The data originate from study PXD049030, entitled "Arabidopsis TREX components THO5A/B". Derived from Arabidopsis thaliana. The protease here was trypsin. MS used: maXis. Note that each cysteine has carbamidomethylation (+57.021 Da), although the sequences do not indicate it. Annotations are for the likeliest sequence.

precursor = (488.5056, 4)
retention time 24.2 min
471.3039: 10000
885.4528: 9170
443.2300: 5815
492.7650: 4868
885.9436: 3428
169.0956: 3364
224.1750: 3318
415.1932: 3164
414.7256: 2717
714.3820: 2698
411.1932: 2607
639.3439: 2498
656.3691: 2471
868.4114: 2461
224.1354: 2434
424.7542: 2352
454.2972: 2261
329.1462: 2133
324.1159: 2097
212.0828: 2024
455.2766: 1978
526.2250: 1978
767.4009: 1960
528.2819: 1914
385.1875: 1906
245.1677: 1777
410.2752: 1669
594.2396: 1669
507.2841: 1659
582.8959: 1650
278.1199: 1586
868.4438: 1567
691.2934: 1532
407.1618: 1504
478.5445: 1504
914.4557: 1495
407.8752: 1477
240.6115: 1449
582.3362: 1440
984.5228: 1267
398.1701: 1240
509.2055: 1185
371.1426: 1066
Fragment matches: y4 (471.3039) | y6 +NE (714.3820) | y8 +GN (885.4528) | y8²⁺ (443.2300) | y9 +V (984.5228) | y9²⁺ (492.7650) | y10²⁺ +A (528.2819) | b4 (410.2752) | b6 +ND (639.3439) | b7 +Q (767.4009) | y5-H2O (582.3362) | b2-H2O (224.1750) | int. PA (169.0956) | int. QEA (329.1462) | int. PANDQ (526.2250)
Putative peptide: KLPANDQEAVGNNEPAKR (prob. 99%)
Molecular formula: C81H135N27O29 | Precursor mass error: +0.7 ppm | Matched intensity: 50% | Bonds covered: 8 of 17 | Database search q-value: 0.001